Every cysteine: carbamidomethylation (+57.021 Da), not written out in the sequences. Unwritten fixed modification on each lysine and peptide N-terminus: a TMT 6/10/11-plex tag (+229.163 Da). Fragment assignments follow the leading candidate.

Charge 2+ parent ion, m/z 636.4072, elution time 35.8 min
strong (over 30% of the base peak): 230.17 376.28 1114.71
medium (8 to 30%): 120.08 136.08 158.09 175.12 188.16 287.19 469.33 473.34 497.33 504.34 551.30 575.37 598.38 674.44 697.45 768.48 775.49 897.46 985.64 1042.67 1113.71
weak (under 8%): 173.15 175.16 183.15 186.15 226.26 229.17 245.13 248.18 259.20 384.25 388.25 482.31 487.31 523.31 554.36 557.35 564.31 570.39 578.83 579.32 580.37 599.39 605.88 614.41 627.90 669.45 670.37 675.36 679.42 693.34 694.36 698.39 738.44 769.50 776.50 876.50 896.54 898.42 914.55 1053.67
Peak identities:
376.28  y1
504.34  y2
575.37  y3
674.44  y4
775.49  y5
388.25  y5++
985.64  y7
287.19  b1
384.25  b2
497.33  b3
598.38  b4
697.45  b5
768.48  b6
896.54  b7
487.31  y2-NH3
580.37  b4-H2O
259.20  a1
469.33  a3
669.45  a5
230.17  tag ion
Rank 1: GPLTVAQK
Confidence: 0.99
PTMs: only the fixed ones; Elemental formula: C52[13C]8H104N12[15N]2O15; Precursor error: -1.3 ppm; Matched intensity: 51%; Bonds covered: 7 of 7; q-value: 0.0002; From protein: Exosome complex component 10 (EXOSC10, Q01780); Residues: 672-679

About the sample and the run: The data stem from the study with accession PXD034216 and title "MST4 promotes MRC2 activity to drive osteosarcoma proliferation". The sample originates from Homo sapiens. Experimental condition: strain: SaOS-2; material: osteosarcoma cells; tmt mix: MST4 overexpression and empty vector control, three replicates each. Cleavage enzyme: trypsin. Instrument: Orbitrap Fusion, HCD.